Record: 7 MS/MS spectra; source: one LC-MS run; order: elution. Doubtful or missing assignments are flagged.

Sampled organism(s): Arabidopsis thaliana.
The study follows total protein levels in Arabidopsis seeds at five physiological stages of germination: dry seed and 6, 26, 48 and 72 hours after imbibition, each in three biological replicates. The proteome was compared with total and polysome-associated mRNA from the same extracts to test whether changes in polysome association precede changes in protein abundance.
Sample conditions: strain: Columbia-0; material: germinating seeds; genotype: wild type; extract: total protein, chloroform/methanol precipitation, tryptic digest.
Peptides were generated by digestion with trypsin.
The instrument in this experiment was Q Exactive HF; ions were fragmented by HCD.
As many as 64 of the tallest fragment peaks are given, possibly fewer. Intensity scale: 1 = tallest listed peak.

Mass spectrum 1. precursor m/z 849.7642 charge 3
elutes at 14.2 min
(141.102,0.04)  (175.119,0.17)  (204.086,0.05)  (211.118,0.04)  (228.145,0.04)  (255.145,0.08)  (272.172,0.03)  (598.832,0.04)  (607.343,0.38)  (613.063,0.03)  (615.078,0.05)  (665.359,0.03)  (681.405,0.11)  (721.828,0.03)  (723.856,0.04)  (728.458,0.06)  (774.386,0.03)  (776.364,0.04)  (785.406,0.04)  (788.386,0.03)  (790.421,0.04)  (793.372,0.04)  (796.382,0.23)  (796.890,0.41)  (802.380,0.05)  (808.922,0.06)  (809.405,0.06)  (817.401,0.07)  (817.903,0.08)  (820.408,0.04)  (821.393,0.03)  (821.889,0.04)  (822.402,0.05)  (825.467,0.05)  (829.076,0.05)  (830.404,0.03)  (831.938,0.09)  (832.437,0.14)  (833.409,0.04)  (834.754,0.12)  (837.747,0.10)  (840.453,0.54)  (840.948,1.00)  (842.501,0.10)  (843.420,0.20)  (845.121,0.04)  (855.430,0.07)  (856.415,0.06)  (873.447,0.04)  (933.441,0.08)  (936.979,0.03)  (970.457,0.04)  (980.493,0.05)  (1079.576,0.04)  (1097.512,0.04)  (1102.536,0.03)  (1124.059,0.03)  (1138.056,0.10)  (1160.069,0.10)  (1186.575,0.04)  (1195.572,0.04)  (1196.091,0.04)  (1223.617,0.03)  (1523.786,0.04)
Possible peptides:
1. ARGSSQSQQSTSTGSSTARPGLAAPR at M+1 (high, 90%)
Monoisotopic mass: 2545.2593 Da; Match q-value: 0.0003
Peak assignments:
(141.102,0.04)(n/a)  (175.119,0.17)(y1)  (204.086,0.05)(n/a)  (211.118,0.04)(b2-NH3)  (228.145,0.04)(b2)  (255.145,0.08)(y2-NH3)  (272.172,0.03)(y2)  (598.832,0.04)(n/a)  (607.343,0.38)(n/a)  (613.063,0.03)(n/a)  (615.078,0.05)(n/a)  (665.359,0.03)(n/a)  (681.405,0.11)(y7)  (721.828,0.03)(n/a)  (723.856,0.04)(n/a)  (728.458,0.06)(n/a)  (774.386,0.03)(a8)  (776.364,0.04)(n/a)  (785.406,0.04)(n/a)  (788.386,0.03)(n/a)  (790.421,0.04)(n/a)  (793.372,0.04)(n/a)  (796.382,0.23)(n/a)  (796.890,0.41)(n/a)  (802.380,0.05)(b8)  (808.922,0.06)(y17++)  (809.405,0.06)(n/a)  (817.401,0.07)(n/a)  (817.903,0.08)(n/a)  (820.408,0.04)(n/a)  (821.393,0.03)(n/a)  (821.889,0.04)(n/a)  (822.402,0.05)(n/a)  (825.467,0.05)(n/a)  (829.076,0.05)(n/a)  (830.404,0.03)(n/a)  (831.938,0.09)(n/a)  (832.437,0.14)(n/a)  (833.409,0.04)(n/a)  (834.754,0.12)(n/a)  (837.747,0.10)(n/a)  (840.453,0.54)(n/a)  (840.948,1.00)(n/a)  (842.501,0.10)(n/a)  (843.420,0.20)(parent-H2O+++)  (845.121,0.04)(n/a)  (855.430,0.07)(n/a)  (856.415,0.06)(n/a)  (873.447,0.04)(n/a)  (933.441,0.08)(b19++)  (936.979,0.03)(y19++)  (970.457,0.04)(n/a)  (980.493,0.05)(y20++)  (1079.576,0.04)(n/a)  (1097.512,0.04)(n/a)  (1102.536,0.03)(b23++)  (1124.059,0.03)(n/a)  (1138.056,0.10)(b24++)  (1160.069,0.10)(y24++)  (1186.575,0.04)(b25++)  (1195.572,0.04)(n/a)  (1196.091,0.04)(n/a)  (1223.617,0.03)(n/a)  (1523.786,0.04)(n/a)

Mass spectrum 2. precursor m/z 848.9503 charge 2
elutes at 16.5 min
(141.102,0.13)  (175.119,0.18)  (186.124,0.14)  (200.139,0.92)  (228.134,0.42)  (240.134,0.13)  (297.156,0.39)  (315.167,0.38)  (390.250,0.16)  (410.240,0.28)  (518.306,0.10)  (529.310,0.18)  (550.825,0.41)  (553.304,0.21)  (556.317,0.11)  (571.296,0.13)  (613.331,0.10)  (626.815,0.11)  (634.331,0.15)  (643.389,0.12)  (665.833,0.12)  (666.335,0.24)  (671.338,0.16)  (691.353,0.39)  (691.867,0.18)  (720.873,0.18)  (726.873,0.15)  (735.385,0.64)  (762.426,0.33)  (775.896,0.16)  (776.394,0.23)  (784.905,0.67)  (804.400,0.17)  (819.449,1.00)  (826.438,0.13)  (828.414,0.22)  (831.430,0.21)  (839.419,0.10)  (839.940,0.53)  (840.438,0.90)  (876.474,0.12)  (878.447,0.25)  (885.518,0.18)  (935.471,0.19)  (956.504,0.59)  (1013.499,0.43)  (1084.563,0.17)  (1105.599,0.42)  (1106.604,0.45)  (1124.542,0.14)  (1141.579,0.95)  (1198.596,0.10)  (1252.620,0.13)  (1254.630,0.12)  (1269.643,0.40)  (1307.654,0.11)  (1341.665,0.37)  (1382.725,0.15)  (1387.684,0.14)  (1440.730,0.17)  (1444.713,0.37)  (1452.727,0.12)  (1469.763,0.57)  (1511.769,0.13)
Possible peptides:
1. [Carbamidomethyl]-AVSLQGQHGPFQSRK (moderate, 70%)
2. none of these (very low, 30%)
Peak assignments:
(141.102,0.13)(n/a)  (175.119,0.18)(n/a)  (186.124,0.14)(n/a)  (200.139,0.92)(a2)  (228.134,0.42)(b2)  (240.134,0.13)(n/a)  (297.156,0.39)(b3-H2O)  (315.167,0.38)(b3)  (390.250,0.16)(y3)  (410.240,0.28)(b4-H2O)  (518.306,0.10)(y4)  (529.310,0.18)(n/a)  (550.825,0.41)(n/a)  (553.304,0.21)(n/a)  (556.317,0.11)(n/a)  (571.296,0.13)(y10++)  (613.331,0.10)(b6)  (626.815,0.11)(y11-NH3++)  (634.331,0.15)(n/a)  (643.389,0.12)(n/a)  (665.833,0.12)(n/a)  (666.335,0.24)(n/a)  (671.338,0.16)(n/a)  (691.353,0.39)(n/a)  (691.867,0.18)(y12++)  (720.873,0.18)(n/a)  (726.873,0.15)(y13-NH3++)  (735.385,0.64)(y13++)  (762.426,0.33)(y6)  (775.896,0.16)(b14++)  (776.394,0.23)(b14++ 13C)  (784.905,0.67)(n/a)  (804.400,0.17)(n/a)  (819.449,1.00)(y7)  (826.438,0.13)(n/a)  (828.414,0.22)(n/a)  (831.430,0.21)(n/a)  (839.419,0.10)(n/a)  (839.940,0.53)(parent-H2O++)  (840.438,0.90)(parent-NH3++)  (876.474,0.12)(n/a)  (878.447,0.25)(b8)  (885.518,0.18)(n/a)  (935.471,0.19)(b9)  (956.504,0.59)(y8)  (1013.499,0.43)(n/a)  (1084.563,0.17)(y9)  (1105.599,0.42)(n/a)  (1106.604,0.45)(n/a)  (1124.542,0.14)(n/a)  (1141.579,0.95)(y10)  (1198.596,0.10)(n/a)  (1252.620,0.13)(y11-NH3)  (1254.630,0.12)(n/a)  (1269.643,0.40)(y11)  (1307.654,0.11)(b12)  (1341.665,0.37)(n/a)  (1382.725,0.15)(y12)  (1387.684,0.14)(n/a)  (1440.730,0.17)(n/a)  (1444.713,0.37)(n/a)  (1452.727,0.12)(y13-NH3)  (1469.763,0.57)(y13)  (1511.769,0.13)(n/a)

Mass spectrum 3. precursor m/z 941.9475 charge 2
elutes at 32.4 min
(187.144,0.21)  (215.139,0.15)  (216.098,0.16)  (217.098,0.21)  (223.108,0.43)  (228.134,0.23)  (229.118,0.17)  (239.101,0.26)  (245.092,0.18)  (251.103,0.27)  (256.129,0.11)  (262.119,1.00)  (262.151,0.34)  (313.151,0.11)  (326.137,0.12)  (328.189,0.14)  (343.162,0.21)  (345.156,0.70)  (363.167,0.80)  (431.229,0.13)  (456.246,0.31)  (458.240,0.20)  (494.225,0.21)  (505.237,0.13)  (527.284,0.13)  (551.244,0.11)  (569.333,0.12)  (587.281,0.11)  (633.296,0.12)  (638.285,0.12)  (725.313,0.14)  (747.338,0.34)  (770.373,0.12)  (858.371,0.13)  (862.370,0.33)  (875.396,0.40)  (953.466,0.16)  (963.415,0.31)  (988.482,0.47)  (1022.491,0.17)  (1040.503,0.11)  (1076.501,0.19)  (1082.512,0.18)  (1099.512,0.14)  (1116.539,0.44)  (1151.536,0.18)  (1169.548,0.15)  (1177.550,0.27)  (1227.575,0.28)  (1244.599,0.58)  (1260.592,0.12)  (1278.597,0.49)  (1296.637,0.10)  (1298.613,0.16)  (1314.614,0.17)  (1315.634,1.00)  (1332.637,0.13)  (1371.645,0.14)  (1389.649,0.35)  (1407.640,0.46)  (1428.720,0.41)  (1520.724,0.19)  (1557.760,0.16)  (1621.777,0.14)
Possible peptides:
1. FNTLETTLTHSSGPASYG (very high, 99%)
Monoisotopic mass: 1881.8745 Da; Precursor error: +3.2 ppm; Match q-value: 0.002
Peak assignments:
(187.144,0.21)(internal TL-CO)  (215.139,0.15)(internal TL)  (216.098,0.16)(internal NT)  (217.098,0.21)(n/a)  (223.108,0.43)(internal SY-CO)  (228.134,0.23)(n/a)  (229.118,0.17)(n/a)  (239.101,0.26)(y2)  (245.092,0.18)(b2-NH3)  (251.103,0.27)(internal SY)  (256.129,0.11)(internal PAS)  (262.119,1.00)(b2)  (262.151,0.34)(n/a)  (313.151,0.11)(internal SGPA)  (326.137,0.12)(y3)  (328.189,0.14)(n/a)  (343.162,0.21)(n/a)  (345.156,0.70)(b3-H2O)  (363.167,0.80)(b3)  (431.229,0.13)(n/a)  (456.246,0.31)(n/a)  (458.240,0.20)(b4-H2O)  (494.225,0.21)(y5)  (505.237,0.13)(n/a)  (527.284,0.13)(n/a)  (551.244,0.11)(y6)  (569.333,0.12)(n/a)  (587.281,0.11)(b5-H2O)  (633.296,0.12)(n/a)  (638.285,0.12)(y7)  (725.313,0.14)(y8)  (747.338,0.34)(n/a)  (770.373,0.12)(b15-H2O++)  (858.371,0.13)(n/a)  (862.370,0.33)(y9)  (875.396,0.40)(n/a)  (953.466,0.16)(n/a)  (963.415,0.31)(y10)  (988.482,0.47)(n/a)  (1022.491,0.17)(n/a)  (1040.503,0.11)(n/a)  (1076.501,0.19)(y11)  (1082.512,0.18)(n/a)  (1099.512,0.14)(n/a)  (1116.539,0.44)(n/a)  (1151.536,0.18)(n/a)  (1169.548,0.15)(n/a)  (1177.550,0.27)(y12)  (1227.575,0.28)(n/a)  (1244.599,0.58)(n/a)  (1260.592,0.12)(y13-H2O)  (1278.597,0.49)(y13)  (1296.637,0.10)(n/a)  (1298.613,0.16)(n/a)  (1314.614,0.17)(n/a)  (1315.634,1.00)(b12-NH3)  (1332.637,0.13)(b12)  (1371.645,0.14)(b13-H2O)  (1389.649,0.35)(b13)  (1407.640,0.46)(y14)  (1428.720,0.41)(n/a)  (1520.724,0.19)(y15)  (1557.760,0.16)(b15)  (1621.777,0.14)(y16)

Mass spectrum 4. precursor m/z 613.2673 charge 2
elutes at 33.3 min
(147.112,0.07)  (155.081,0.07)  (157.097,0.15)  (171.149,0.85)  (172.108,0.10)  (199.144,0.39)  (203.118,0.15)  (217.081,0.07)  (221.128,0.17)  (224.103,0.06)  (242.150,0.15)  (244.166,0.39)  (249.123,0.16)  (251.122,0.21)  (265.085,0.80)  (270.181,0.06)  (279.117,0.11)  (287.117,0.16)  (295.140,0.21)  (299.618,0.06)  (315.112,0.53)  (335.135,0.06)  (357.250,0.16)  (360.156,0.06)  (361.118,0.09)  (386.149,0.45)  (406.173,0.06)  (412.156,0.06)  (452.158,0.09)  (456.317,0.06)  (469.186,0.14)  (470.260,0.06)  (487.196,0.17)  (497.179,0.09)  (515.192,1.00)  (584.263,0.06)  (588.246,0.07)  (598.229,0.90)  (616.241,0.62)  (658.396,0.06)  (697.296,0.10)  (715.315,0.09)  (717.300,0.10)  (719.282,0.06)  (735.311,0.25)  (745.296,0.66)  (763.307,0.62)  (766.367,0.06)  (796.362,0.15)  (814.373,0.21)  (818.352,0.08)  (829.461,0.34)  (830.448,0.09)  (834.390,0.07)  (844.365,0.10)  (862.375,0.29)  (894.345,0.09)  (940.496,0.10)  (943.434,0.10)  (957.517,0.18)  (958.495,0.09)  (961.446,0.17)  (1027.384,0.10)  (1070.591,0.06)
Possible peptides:
1. VVPGC[Carbamidomethyl]AETFMD (low, 50%)
2. none of these (low, 50%)
Peak assignments:
(147.112,0.07)(n/a)  (155.081,0.07)(n/a)  (157.097,0.15)(n/a)  (171.149,0.85)(a2)  (172.108,0.10)(n/a)  (199.144,0.39)(b2)  (203.118,0.15)(n/a)  (217.081,0.07)(n/a)  (221.128,0.17)(n/a)  (224.103,0.06)(n/a)  (242.150,0.15)(n/a)  (244.166,0.39)(n/a)  (249.123,0.16)(n/a)  (251.122,0.21)(n/a)  (265.085,0.80)(y2)  (270.181,0.06)(n/a)  (279.117,0.11)(n/a)  (287.117,0.16)(n/a)  (295.140,0.21)(n/a)  (299.618,0.06)(n/a)  (315.112,0.53)(internal PGC[Carbamidomethyl])  (335.135,0.06)(n/a)  (357.250,0.16)(n/a)  (360.156,0.06)(n/a)  (361.118,0.09)(internal C[Carbamidomethyl]AE)  (386.149,0.45)(internal PGC[Carbamidomethyl]A)  (406.173,0.06)(n/a)  (412.156,0.06)(y3)  (452.158,0.09)(n/a)  (456.317,0.06)(n/a)  (469.186,0.14)(n/a)  (470.260,0.06)(n/a)  (487.196,0.17)(n/a)  (497.179,0.09)(n/a)  (515.192,1.00)(internal PGC[Carbamidomethyl]AE)  (584.263,0.06)(n/a)  (588.246,0.07)(n/a)  (598.229,0.90)(n/a)  (616.241,0.62)(internal PGC[Carbamidomethyl]AET)  (658.396,0.06)(n/a)  (697.296,0.10)(n/a)  (715.315,0.09)(n/a)  (717.300,0.10)(n/a)  (719.282,0.06)(n/a)  (735.311,0.25)(n/a)  (745.296,0.66)(n/a)  (763.307,0.62)(n/a)  (766.367,0.06)(n/a)  (796.362,0.15)(b8-H2O)  (814.373,0.21)(b8)  (818.352,0.08)(n/a)  (829.461,0.34)(n/a)  (830.448,0.09)(n/a)  (834.390,0.07)(n/a)  (844.365,0.10)(n/a)  (862.375,0.29)(n/a)  (894.345,0.09)(n/a)  (940.496,0.10)(n/a)  (943.434,0.10)(b9-H2O)  (957.517,0.18)(n/a)  (958.495,0.09)(n/a)  (961.446,0.17)(b9)  (1027.384,0.10)(y9)  (1070.591,0.06)(n/a)

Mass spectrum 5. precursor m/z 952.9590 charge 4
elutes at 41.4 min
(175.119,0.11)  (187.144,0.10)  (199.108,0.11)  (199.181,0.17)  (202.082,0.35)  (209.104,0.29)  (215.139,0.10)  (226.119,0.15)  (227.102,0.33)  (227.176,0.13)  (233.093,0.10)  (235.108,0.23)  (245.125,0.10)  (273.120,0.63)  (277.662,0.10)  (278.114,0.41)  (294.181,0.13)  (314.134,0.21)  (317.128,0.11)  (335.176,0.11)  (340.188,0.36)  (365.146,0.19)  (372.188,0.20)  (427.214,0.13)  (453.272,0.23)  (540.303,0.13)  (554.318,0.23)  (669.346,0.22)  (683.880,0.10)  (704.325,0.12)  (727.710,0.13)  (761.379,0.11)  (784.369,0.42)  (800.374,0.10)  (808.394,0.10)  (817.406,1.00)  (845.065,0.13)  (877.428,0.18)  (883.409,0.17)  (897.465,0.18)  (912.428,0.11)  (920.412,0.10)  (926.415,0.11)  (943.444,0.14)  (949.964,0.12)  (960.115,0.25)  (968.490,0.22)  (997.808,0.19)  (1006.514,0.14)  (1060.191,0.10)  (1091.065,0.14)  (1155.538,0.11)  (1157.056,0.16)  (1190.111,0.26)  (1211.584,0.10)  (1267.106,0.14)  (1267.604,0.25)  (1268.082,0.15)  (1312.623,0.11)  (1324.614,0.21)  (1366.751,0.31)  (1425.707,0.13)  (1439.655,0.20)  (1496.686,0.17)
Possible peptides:
1. YNSPEIIITENGYGEDLGDKDTDLSVALN[Deamidated]DHNRK at M+2 (high, 90%)
Monoisotopic mass: 3805.7919 Da
Peak assignments:
(175.119,0.11)(n/a)  (187.144,0.10)(n/a)  (199.108,0.11)(n/a)  (199.181,0.17)(n/a)  (202.082,0.35)(n/a)  (209.104,0.29)(n/a)  (215.139,0.10)(n/a)  (226.119,0.15)(n/a)  (227.102,0.33)(n/a)  (227.176,0.13)(n/a)  (233.093,0.10)(n/a)  (235.108,0.23)(n/a)  (245.125,0.10)(n/a)  (273.120,0.63)(n/a)  (277.662,0.10)(y4++)  (278.114,0.41)(b2)  (294.181,0.13)(n/a)  (314.134,0.21)(internal SPE)  (317.128,0.11)(n/a)  (335.176,0.11)(y5++)  (340.188,0.36)(internal PEI)  (365.146,0.19)(b3)  (372.188,0.20)(n/a)  (427.214,0.13)(n/a)  (453.272,0.23)(internal PEII)  (540.303,0.13)(n/a)  (554.318,0.23)(y4)  (669.346,0.22)(y5)  (683.880,0.10)(n/a)  (704.325,0.12)(b6)  (727.710,0.13)(n/a)  (761.379,0.11)(n/a)  (784.369,0.42)(y6)  (800.374,0.10)(b7-NH3)  (808.394,0.10)(n/a)  (817.406,1.00)(b7)  (845.065,0.13)(y23+++)  (877.428,0.18)(n/a)  (883.409,0.17)(n/a)  (897.465,0.18)(y7)  (912.428,0.11)(n/a)  (920.412,0.10)(n/a)  (926.415,0.11)(n/a)  (943.444,0.14)(n/a)  (949.964,0.12)(y17++)  (960.115,0.25)(n/a)  (968.490,0.22)(y8)  (997.808,0.19)(n/a)  (1006.514,0.14)(y18++)  (1060.191,0.10)(n/a)  (1091.065,0.14)(n/a)  (1155.538,0.11)(n/a)  (1157.056,0.16)(y21++)  (1190.111,0.26)(n/a)  (1211.584,0.10)(n/a)  (1267.106,0.14)(y23++)  (1267.604,0.25)(y23++ 13C)  (1268.082,0.15)(n/a)  (1312.623,0.11)(n/a)  (1324.614,0.21)(n/a)  (1366.751,0.31)(n/a)  (1425.707,0.13)(n/a)  (1439.655,0.20)(n/a)  (1496.686,0.17)(n/a)

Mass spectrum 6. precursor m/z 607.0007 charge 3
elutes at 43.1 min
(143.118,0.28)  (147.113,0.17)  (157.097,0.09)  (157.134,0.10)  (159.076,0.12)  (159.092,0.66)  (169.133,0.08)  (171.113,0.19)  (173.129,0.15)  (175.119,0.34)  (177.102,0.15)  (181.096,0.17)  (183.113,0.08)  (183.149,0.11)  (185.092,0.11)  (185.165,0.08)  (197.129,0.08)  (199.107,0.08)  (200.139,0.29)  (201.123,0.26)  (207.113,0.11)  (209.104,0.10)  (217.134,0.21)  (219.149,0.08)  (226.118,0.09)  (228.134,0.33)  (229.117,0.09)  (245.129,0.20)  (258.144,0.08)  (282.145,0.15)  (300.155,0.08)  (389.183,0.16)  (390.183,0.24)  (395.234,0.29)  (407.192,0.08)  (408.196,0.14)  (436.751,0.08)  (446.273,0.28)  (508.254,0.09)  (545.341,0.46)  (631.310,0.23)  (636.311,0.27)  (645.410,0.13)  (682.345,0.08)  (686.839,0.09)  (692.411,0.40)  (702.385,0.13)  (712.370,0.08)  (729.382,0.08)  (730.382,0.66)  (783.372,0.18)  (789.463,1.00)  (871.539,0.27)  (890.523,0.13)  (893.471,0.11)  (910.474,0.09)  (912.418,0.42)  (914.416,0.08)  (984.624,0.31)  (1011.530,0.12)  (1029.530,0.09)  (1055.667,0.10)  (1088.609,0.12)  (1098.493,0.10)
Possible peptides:
1. KEMELVPTTPFVSLAR at M+1 (very high, 99%)
Monoisotopic mass: 1816.9757 Da; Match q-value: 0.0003
Peak assignments:
(143.118,0.28)(n/a)  (147.113,0.17)(n/a)  (157.097,0.09)(n/a)  (157.134,0.10)(n/a)  (159.076,0.12)(n/a)  (159.092,0.66)(n/a)  (169.133,0.08)(n/a)  (171.113,0.19)(n/a)  (173.129,0.15)(n/a)  (175.119,0.34)(y1)  (177.102,0.15)(n/a)  (181.096,0.17)(n/a)  (183.113,0.08)(n/a)  (183.149,0.11)(n/a)  (185.092,0.11)(n/a)  (185.165,0.08)(n/a)  (197.129,0.08)(n/a)  (199.107,0.08)(n/a)  (200.139,0.29)(n/a)  (201.123,0.26)(n/a)  (207.113,0.11)(n/a)  (209.104,0.10)(n/a)  (217.134,0.21)(n/a)  (219.149,0.08)(n/a)  (226.118,0.09)(n/a)  (228.134,0.33)(n/a)  (229.117,0.09)(n/a)  (245.129,0.20)(n/a)  (258.144,0.08)(b2)  (282.145,0.15)(internal PTT-H2O)  (300.155,0.08)(internal PTT)  (389.183,0.16)(b3)  (390.183,0.24)(n/a)  (395.234,0.29)(y7++)  (407.192,0.08)(n/a)  (408.196,0.14)(n/a)  (436.751,0.08)(y8-H2O++)  (446.273,0.28)(y4)  (508.254,0.09)(n/a)  (545.341,0.46)(y5)  (631.310,0.23)(b5)  (636.311,0.27)(n/a)  (645.410,0.13)(n/a)  (682.345,0.08)(n/a)  (686.839,0.09)(n/a)  (692.411,0.40)(y6)  (702.385,0.13)(a6)  (712.370,0.08)(b6-H2O)  (729.382,0.08)(n/a)  (730.382,0.66)(b6)  (783.372,0.18)(n/a)  (789.463,1.00)(y7)  (871.539,0.27)(n/a)  (890.523,0.13)(n/a)  (893.471,0.11)(n/a)  (910.474,0.09)(b8-H2O)  (912.418,0.42)(n/a)  (914.416,0.08)(n/a)  (984.624,0.31)(n/a)  (1011.530,0.12)(n/a)  (1029.530,0.09)(b9)  (1055.667,0.10)(n/a)  (1088.609,0.12)(y10)  (1098.493,0.10)(n/a)

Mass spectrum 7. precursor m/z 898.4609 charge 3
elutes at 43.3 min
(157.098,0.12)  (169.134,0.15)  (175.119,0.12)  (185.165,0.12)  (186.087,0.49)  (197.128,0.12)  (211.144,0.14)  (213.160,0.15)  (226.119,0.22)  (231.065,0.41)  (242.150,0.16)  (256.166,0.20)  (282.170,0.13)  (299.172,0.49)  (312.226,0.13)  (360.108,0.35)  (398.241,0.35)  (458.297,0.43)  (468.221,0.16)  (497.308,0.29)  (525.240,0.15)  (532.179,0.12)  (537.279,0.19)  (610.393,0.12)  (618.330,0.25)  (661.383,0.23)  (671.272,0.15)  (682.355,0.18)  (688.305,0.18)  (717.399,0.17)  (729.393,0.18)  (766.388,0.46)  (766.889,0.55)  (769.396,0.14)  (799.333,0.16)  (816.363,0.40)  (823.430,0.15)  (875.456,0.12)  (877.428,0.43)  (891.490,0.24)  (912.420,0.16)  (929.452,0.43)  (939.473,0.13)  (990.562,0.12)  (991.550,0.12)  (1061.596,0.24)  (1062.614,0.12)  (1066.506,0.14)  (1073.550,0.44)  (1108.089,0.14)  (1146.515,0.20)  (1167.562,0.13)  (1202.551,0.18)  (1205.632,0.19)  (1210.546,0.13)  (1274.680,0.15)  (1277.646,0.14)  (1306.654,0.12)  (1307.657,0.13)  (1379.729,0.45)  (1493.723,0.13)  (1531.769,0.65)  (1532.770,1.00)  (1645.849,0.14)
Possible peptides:
1. GVVATTDAVEGC[Carbamidomethyl]TGVNVAVMVGGFPRK at M+2 (high, 85%)
2. none of these (very low, 15%)
Monoisotopic mass: 2690.3520 Da; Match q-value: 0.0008
Peak assignments:
(157.098,0.12)(b2)  (169.134,0.15)(n/a)  (175.119,0.12)(n/a)  (185.165,0.12)(n/a)  (186.087,0.49)(n/a)  (197.128,0.12)(n/a)  (211.144,0.14)(n/a)  (213.160,0.15)(n/a)  (226.119,0.22)(n/a)  (231.065,0.41)(n/a)  (242.150,0.16)(n/a)  (256.166,0.20)(b3)  (282.170,0.13)(n/a)  (299.172,0.49)(n/a)  (312.226,0.13)(n/a)  (360.108,0.35)(n/a)  (398.241,0.35)(n/a)  (458.297,0.43)(n/a)  (468.221,0.16)(n/a)  (497.308,0.29)(n/a)  (525.240,0.15)(n/a)  (532.179,0.12)(n/a)  (537.279,0.19)(n/a)  (610.393,0.12)(n/a)  (618.330,0.25)(n/a)  (661.383,0.23)(y6)  (671.272,0.15)(n/a)  (682.355,0.18)(n/a)  (688.305,0.18)(n/a)  (717.399,0.17)(n/a)  (729.393,0.18)(n/a)  (766.388,0.46)(n/a)  (766.889,0.55)(n/a)  (769.396,0.14)(n/a)  (799.333,0.16)(n/a)  (816.363,0.40)(n/a)  (823.430,0.15)(n/a)  (875.456,0.12)(n/a)  (877.428,0.43)(n/a)  (891.490,0.24)(y8)  (912.420,0.16)(n/a)  (929.452,0.43)(n/a)  (939.473,0.13)(y18++)  (990.562,0.12)(y9)  (991.550,0.12)(n/a)  (1061.596,0.24)(y10)  (1062.614,0.12)(n/a)  (1066.506,0.14)(n/a)  (1073.550,0.44)(n/a)  (1108.089,0.14)(n/a)  (1146.515,0.20)(n/a)  (1167.562,0.13)(n/a)  (1202.551,0.18)(n/a)  (1205.632,0.19)(n/a)  (1210.546,0.13)(n/a)  (1274.680,0.15)(n/a)  (1277.646,0.14)(n/a)  (1306.654,0.12)(n/a)  (1307.657,0.13)(n/a)  (1379.729,0.45)(n/a)  (1493.723,0.13)(n/a)  (1531.769,0.65)(n/a)  (1532.770,1.00)(n/a)  (1645.849,0.14)(n/a)